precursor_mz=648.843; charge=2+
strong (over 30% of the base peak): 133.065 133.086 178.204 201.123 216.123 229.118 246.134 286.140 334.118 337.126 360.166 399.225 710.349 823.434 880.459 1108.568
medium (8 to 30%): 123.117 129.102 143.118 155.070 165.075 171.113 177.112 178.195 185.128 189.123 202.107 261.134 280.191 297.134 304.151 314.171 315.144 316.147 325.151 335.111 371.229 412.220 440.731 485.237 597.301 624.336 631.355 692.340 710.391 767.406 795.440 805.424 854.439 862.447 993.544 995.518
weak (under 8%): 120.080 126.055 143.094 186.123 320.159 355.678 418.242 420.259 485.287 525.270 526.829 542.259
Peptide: [+42.0106]-AGKGEGPAIGIDLG - near certain, 99%
Modifications: acetylation on the N-terminus
Theoretical neutral mass: 1295.6721 Da
Explained intensity: 37%
Cleavages seen: 8 of 13
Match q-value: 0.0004
Measured neutral mass: 1295.671 Da
Peak annotations: 189.123 is y2 | 304.151 is y3 | 485.237 is b5 | 542.259 is b6 | 320.159 is b7++ | 710.349 is b8 | 355.678 is b8++ | 823.434 is b9 | 412.220 is b9++ | 880.459 is b10 | 440.731 is b10++ | 993.544 is b11 | 1108.568 is b12 | 171.113 is y2-H2O | 286.140 is y3-H2O | 399.225 is y4-H2O | 692.340 is b8-H2O | 805.424 is b9-H2O | 862.447 is b10-H2O | 795.440 is a9

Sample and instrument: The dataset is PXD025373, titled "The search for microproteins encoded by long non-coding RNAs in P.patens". The sample material stems from Physcomitrium patens. Conditions of this sample: material: gametophore; extract: endogenous peptides. The peptides were measured without protease digestion. Setup: Q Exactive HF, HCD.